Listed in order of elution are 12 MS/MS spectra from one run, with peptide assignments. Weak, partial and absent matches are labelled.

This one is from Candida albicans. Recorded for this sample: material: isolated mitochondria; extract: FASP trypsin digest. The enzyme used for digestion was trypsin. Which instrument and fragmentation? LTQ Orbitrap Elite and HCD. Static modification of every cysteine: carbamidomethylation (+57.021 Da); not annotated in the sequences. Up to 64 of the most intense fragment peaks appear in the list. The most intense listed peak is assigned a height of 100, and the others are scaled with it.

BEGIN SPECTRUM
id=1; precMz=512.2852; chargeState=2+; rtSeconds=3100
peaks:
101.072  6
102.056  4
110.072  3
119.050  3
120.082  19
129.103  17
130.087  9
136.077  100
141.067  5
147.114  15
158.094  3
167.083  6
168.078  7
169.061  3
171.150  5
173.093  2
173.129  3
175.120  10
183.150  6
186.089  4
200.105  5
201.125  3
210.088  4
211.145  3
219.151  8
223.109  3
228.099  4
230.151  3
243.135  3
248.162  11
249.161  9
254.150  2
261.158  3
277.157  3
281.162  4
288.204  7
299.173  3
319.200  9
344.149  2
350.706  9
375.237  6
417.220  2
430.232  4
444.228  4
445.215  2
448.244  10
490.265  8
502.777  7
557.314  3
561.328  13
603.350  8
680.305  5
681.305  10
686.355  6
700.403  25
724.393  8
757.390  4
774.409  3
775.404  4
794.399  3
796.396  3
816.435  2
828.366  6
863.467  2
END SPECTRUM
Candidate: QGLYLEATK isolated at M+1 (99%)
Measured neutral mass: 1022.556 Da (M+1 peak)
Residues whose order the peaks leave open: Q1-G2
Peak identities: 101.072 = a1; 102.056 = imm E; 129.103 = y1-H2O; 130.087 = y1-NH3; 136.077 = imm Y; 147.114 = y1; 158.094 = a2; 168.078 = b2-H2O; 169.061 = b2-NH3; 173.093 = int AT; 186.089 = b2; 230.151 = y2-H2O; 243.135 = int LE; 248.162 = y2; 249.161 = int LY-CO; 277.157 = int LY; 299.173 = b3; 319.200 = y3; 430.232 = y4-H2O; 444.228 = b4-H2O; 445.215 = b4-NH3; 448.244 = y4; 502.777 = p-H2O²⁺; 557.314 = b5-H2O; 561.328 = y5; 686.355 = b6-H2O; 724.393 = y6; 757.390 = b7-H2O; 775.404 = b7

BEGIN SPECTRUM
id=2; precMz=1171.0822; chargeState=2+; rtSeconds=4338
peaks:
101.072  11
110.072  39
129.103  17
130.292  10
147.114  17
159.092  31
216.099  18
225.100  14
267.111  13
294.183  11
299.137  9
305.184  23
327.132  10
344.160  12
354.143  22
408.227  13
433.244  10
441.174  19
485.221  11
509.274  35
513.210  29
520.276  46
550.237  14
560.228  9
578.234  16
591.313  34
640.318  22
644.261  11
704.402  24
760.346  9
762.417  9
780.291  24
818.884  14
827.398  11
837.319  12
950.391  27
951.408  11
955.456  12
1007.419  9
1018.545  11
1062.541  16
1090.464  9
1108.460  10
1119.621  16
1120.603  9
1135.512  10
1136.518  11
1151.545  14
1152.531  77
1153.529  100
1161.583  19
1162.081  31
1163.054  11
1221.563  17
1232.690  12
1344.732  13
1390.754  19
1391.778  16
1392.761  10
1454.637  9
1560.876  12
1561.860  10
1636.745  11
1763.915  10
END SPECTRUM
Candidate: SEHSHSN[Deamidated]GISALTTNVLASQSAK isolated at M+1 (90%)
Measured neutral mass: 2340.150 Da (M+1 peak)
Residues whose order the peaks leave open: S1-E2, S6-N7, S10-A11, T14-V16, S21-A22
Peak identities: 101.072 = imm Q; 110.072 = imm H; 129.103 = y1-H2O; 147.114 = y1; 216.099 = int TN; 225.100 = int HS; 267.111 = int EH; 305.184 = y3; 354.143 = b3; 433.244 = y4; 441.174 = b4; 520.276 = y5; 550.237 = a5; 560.228 = b5-H2O; 578.234 = b5; 591.313 = y6; 704.402 = y7; 760.346 = b15-H2O²⁺; 780.291 = b7; 818.884 = b16²⁺; 837.319 = b8; 950.391 = b9; 1018.545 = y10; 1062.541 = y21²⁺; 1090.464 = b11-H2O; 1108.460 = b11; 1119.621 = y11; 1161.583 = p-H2O²⁺; 1162.081 = p-NH3²⁺; 1221.563 = b12; 1232.690 = y12; 1390.754 = y14; 1560.876 = y16; 1636.745 = b16

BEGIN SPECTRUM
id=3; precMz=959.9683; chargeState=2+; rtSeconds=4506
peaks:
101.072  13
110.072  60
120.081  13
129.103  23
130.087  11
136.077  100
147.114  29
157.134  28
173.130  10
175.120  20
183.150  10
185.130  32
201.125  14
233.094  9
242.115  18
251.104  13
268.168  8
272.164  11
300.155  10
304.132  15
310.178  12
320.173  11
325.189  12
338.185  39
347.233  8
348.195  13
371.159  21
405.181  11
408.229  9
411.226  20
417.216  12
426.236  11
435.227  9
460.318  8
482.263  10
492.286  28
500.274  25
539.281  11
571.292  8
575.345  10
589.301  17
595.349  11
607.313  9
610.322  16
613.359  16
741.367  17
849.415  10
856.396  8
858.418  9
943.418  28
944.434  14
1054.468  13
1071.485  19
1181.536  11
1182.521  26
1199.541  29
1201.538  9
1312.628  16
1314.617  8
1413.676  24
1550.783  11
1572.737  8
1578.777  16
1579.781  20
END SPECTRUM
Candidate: ALYSATIQQSDMAQTYK (99%)
Measured neutral mass: 1917.922 Da
Residues whose order the peaks leave open: A1-L2
Peak identities: 101.072 = imm Q; 129.103 = y1-H2O; 130.087 = y1-NH3; 136.077 = imm Y; 147.114 = y1; 157.134 = a2; 185.130 = b2; 233.094 = int YS-H2O; 251.104 = int YS; 310.178 = y2; 348.195 = b3; 411.226 = y3; 417.216 = b4-H2O; 435.227 = b4; 539.281 = y4; 589.301 = b6-H2O; 607.313 = b6; 610.322 = y5; 741.367 = y6; 856.396 = y7; 943.418 = y8; 1054.468 = y9-NH3; 1071.485 = y9; 1181.536 = y10-H2O; 1182.521 = y10-NH3; 1199.541 = y10; 1312.628 = y11; 1413.676 = y12

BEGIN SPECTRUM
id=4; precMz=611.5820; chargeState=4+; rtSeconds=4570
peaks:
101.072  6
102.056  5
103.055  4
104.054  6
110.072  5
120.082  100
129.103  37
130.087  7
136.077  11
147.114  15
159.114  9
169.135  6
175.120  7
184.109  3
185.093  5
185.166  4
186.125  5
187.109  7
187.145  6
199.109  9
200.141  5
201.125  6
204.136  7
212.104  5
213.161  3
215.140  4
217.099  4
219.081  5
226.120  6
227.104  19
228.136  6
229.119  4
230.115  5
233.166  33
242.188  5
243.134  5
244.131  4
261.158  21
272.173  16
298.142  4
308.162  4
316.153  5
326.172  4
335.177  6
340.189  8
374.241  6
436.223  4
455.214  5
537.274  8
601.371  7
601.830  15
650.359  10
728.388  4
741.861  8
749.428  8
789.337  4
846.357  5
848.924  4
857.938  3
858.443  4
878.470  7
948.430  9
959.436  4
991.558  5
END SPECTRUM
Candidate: FLPELKPSKEETNNDVNLINK isolated at M+1 (85%)
Measured neutral mass: 2442.299 Da (M+1 peak)
Residues whose order the peaks leave open: F1-L2, P3-K6, P7-V16, N17-L18, I19-N20
Peak identities: 102.056 = imm E; 120.082 = imm F; 129.103 = y1-H2O; 130.087 = y1-NH3; 147.114 = y1; 233.166 = a2; 244.131 = y2-NH3; 261.158 = b2; 340.189 = int LPE; 374.241 = y3; 601.371 = y5; 848.924 = y15-H2O²⁺; 857.938 = y15²⁺; 858.443 = y15²⁺ M+1

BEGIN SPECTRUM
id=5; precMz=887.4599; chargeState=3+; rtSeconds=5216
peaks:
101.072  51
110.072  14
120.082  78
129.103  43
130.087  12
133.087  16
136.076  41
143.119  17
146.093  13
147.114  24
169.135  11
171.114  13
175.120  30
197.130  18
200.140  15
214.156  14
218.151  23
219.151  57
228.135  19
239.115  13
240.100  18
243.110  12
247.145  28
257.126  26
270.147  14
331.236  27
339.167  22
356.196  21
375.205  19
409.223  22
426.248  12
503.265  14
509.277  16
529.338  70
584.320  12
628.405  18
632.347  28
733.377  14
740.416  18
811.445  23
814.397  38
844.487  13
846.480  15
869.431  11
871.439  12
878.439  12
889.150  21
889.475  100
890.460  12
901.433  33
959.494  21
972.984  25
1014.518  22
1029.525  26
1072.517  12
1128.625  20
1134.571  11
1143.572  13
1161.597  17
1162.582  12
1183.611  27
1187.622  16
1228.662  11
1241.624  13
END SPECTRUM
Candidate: FVQQVIGEQEEGKDIDTDSPIIAK isolated at M+1 (98%)
Measured neutral mass: 2659.358 Da (M+1 peak)
Residues whose order the peaks leave open: F1-V2, V5-I6, G7-K13, D14-D16, T17-D18, S19-I21
Peak identities: 101.072 = imm Q; 120.082 = imm F; 129.103 = y1-H2O; 130.087 = y1-NH3; 147.114 = y1; 200.140 = y2-H2O; 218.151 = y2; 219.151 = a2; 247.145 = b2; 331.236 = y3; 356.196 = int VQQ; 375.205 = b3; 503.265 = b4; 584.320 = b5-H2O; 628.405 = y6; 844.487 = y8; 871.439 = y16-NH3²⁺; 972.984 = y18²⁺; 1134.571 = y21-NH3²⁺; 1187.622 = y11

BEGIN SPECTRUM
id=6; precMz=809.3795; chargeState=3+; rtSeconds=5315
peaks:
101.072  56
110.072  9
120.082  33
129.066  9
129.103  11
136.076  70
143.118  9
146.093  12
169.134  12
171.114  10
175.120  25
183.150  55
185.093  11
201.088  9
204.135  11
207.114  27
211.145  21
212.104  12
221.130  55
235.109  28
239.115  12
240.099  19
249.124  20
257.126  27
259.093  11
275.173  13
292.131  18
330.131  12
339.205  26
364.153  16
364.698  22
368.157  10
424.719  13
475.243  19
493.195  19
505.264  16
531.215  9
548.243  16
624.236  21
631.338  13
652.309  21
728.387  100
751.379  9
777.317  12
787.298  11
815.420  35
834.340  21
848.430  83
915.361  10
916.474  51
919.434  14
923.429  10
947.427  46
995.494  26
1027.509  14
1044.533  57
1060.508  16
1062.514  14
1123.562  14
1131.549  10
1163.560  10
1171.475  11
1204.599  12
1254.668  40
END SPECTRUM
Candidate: YAEEMYQQQPIQTSPGVWNR isolated at M+1 (70%); or YAEEMYQQQ[Deamidated]PIQTSPGVWNR (10%); or YAEEMYQQ[Deamidated]QPIQTSPGVWNR (10%)
Either deamidation, or the instrument picked a heavier isotope.
Measured neutral mass: 2425.117 Da (M+1 peak)
Peak identities (top candidate): 101.072 = imm Q; 136.076 = imm Y; 175.120 = y1; 183.150 = int PI-CO; 185.093 = int SP; 201.088 = int AE; 207.114 = a2; 211.145 = int PI; 235.109 = b2; 257.126 = int QQ; 259.093 = int EE; 292.131 = int YQ; 330.131 = int AEE; 339.205 = int QPI; 364.153 = b3; 364.698 = y6²⁺; 475.243 = y3; 493.195 = b4; 624.236 = b5; 631.338 = y5; 728.387 = y6; 787.298 = b6; 815.420 = y7; 915.361 = b7; 916.474 = y8; 1027.509 = y9-NH3; 1044.533 = y9; 1131.549 = y19²⁺; 1171.475 = b9; 1254.668 = y11

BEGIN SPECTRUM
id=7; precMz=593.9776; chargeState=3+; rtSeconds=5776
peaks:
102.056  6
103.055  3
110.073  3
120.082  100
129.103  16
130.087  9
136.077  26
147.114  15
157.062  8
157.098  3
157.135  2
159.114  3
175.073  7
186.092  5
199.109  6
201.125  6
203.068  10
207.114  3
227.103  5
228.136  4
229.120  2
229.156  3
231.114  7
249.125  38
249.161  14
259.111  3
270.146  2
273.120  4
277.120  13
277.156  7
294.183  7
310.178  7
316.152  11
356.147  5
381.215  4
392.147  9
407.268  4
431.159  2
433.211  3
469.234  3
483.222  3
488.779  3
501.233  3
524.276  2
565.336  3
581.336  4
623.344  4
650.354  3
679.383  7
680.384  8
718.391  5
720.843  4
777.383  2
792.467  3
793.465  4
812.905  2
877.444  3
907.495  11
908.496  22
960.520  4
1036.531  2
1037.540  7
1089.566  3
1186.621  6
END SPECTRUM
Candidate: SDLYLPEELHTVAYK isolated at M+2 (99%)
Measured neutral mass: 1778.911 Da (M+2 peak)
Residues whose order the peaks leave open: S1-D2, E8-L9, T11-V12
Peak identities: 102.056 = imm E; 110.073 = imm H; 129.103 = y1-H2O; 130.087 = y1-NH3; 136.077 = imm Y; 147.114 = y1; 175.073 = a2; 203.068 = b2; 310.178 = y2; 316.152 = b3; 356.147 = int PEE; 381.215 = y3; 469.234 = int LPEE; 581.336 = y5; 650.354 = y11²⁺; 718.391 = y6; 960.520 = y8; 1089.566 = y9; 1186.621 = y10

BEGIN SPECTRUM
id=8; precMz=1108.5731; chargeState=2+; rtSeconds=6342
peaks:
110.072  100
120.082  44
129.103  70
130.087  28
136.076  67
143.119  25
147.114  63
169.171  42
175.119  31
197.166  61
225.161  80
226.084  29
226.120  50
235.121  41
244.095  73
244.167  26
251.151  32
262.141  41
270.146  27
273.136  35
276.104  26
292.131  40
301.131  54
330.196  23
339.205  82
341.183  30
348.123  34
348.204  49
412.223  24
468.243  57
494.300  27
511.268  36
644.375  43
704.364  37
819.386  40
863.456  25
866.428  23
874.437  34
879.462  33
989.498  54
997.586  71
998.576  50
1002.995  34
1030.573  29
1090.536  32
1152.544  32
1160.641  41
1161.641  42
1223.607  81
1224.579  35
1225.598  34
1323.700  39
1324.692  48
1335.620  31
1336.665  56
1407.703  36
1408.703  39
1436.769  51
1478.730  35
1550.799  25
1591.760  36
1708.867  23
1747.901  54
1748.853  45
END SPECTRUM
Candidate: LPHYLASVLNEDSNTSLVDK isolated at M+1 (85%)
Measured neutral mass: 2215.132 Da (M+1 peak)
Residues whose order the peaks leave open: L1-P2, L5-D12, S13-V18
Peak identities: 110.072 = imm H; 129.103 = y1-H2O; 130.087 = y1-NH3; 136.076 = imm Y; 147.114 = y1; 262.141 = y2; 330.196 = b3-H2O; 348.204 = b3; 511.268 = b4; 819.386 = b15-NH3²⁺; 863.456 = y8; 1002.995 = y18²⁺

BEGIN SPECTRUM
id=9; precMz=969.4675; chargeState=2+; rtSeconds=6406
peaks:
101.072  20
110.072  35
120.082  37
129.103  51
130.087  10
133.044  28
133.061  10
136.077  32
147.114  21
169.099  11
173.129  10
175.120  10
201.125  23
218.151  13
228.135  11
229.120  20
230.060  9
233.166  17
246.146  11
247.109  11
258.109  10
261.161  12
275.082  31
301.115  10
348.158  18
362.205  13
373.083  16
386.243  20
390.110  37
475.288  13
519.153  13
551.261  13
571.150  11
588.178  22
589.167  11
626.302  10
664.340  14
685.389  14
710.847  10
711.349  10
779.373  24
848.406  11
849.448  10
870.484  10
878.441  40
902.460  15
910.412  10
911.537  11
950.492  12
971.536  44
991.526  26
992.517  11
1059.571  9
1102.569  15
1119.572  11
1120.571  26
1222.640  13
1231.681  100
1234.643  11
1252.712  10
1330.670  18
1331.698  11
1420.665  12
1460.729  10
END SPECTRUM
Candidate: CNDESVPALTCTILSQK isolated at M+2 (99%)
Measured neutral mass: 1936.920 Da (M+2 peak)
Residues whose order the peaks leave open: C1-N2, S5-V6, P7-L9, C11-I13, S15-Q16
Peak identities: 101.072 = imm Q; 129.103 = y1-H2O; 130.087 = y1-NH3; 133.044 = a1; 147.114 = y1; 275.082 = b2; 362.205 = y3; 373.083 = b3-NH3; 390.110 = b3; 475.288 = y4; 519.153 = b4; 588.178 = b5-H2O; 589.167 = b5-NH3; 849.448 = y7; 950.492 = y8; 1231.681 = y11

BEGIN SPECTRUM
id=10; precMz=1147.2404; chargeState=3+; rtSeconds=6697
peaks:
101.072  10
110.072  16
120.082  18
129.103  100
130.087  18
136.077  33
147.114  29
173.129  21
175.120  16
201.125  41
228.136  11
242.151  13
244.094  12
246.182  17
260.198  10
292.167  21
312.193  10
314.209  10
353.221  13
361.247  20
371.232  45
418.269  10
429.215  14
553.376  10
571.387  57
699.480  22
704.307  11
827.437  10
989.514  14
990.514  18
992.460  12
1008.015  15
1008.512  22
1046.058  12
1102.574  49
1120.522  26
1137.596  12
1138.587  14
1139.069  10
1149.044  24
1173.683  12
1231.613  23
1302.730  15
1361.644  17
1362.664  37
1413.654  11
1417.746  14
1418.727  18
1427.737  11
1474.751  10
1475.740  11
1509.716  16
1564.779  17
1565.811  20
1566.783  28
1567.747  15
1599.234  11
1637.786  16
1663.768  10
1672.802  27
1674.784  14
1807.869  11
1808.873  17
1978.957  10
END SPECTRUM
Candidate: KLETEDEFQIQIYKPYGNYNNYEVNVVK isolated at M+2 (60%); or KLETEDEFQIQ[Deamidated]IYKPYGNYNNYEVNVVK isolated at M+1 (10%); or KLETEDEFQIQIYKPYGNYN[Deamidated]NYEVNVVK isolated at M+1 (5%)
Either deamidation, or the instrument picked a heavier isotope.
Measured neutral mass: 3438.699 Da (M+2 peak)
Peak identities (top candidate): 101.072 = imm Q; 120.082 = imm F; 129.103 = y1-H2O; 130.087 = y1-NH3; 136.077 = imm Y; 147.114 = y1; 173.129 = y3²⁺; 246.182 = y2; 353.221 = b3-H2O; 371.232 = b3; 992.460 = b8; 1120.522 = b9; 1474.751 = b12; 1672.802 = y14

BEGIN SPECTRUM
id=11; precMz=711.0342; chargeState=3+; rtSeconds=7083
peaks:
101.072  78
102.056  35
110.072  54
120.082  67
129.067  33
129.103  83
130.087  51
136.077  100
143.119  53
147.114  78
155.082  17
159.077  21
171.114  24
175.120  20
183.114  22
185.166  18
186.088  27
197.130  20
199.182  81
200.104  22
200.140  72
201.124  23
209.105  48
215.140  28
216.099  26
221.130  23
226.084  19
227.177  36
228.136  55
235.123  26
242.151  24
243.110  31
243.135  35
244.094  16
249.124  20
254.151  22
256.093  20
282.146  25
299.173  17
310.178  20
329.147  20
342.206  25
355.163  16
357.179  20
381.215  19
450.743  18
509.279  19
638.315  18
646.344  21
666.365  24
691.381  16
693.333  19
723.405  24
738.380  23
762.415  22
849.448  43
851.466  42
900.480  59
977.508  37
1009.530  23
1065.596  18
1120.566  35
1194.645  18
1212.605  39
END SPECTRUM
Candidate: QGLENINQLGYPHWSFVK isolated at M+1 (90%)
Measured neutral mass: 2130.081 Da (M+1 peak)
Residues whose order the peaks leave open: Q1-G2, E4-I6, N7-L9, G10-Y11, P12-H13, W14-S15, F16-V17
Peak identities: 101.072 = a1; 102.056 = imm E; 110.072 = imm H; 120.082 = imm F; 129.103 = y1-H2O; 130.087 = y1-NH3; 136.077 = imm Y; 147.114 = y1; 186.088 = b2; 197.130 = y3²⁺; 282.146 = b3-NH3; 299.173 = b3; 357.179 = int LEN; 450.743 = y7²⁺; 638.315 = b6-NH3; 666.365 = y5; 738.380 = y12²⁺; 900.480 = y7; 1120.566 = y9; 1212.605 = b11-H2O

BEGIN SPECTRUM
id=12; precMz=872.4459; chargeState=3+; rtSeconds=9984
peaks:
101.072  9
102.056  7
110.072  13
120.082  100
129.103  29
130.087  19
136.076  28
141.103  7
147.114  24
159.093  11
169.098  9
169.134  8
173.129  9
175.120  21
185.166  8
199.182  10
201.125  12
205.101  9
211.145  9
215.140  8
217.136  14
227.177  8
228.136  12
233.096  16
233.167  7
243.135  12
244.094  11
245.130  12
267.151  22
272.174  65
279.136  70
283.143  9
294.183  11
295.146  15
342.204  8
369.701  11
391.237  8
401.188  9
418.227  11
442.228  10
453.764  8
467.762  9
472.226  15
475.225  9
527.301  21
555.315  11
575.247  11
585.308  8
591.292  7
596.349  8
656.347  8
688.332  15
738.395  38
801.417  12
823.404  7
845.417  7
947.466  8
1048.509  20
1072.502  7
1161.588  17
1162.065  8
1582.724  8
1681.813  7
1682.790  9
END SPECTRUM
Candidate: AAIRDPNPVVFLENEIAYGETFK + a sodium ion in place of a proton (+21.982 Da) (site open) (40%)
Measured neutral mass: 2614.316 Da
Peak identities: 102.056 = imm E; 120.082 = imm F; 129.103 = y1-H2O; 130.087 = y1-NH3; 136.076 = imm Y; 147.114 = y1; 294.183 = y2; 369.701 = b7²⁺; 418.227 = b8²⁺; 467.762 = b9²⁺; 527.301 = b5; 738.395 = b7; 1161.588 = b21²⁺; 1681.813 = y14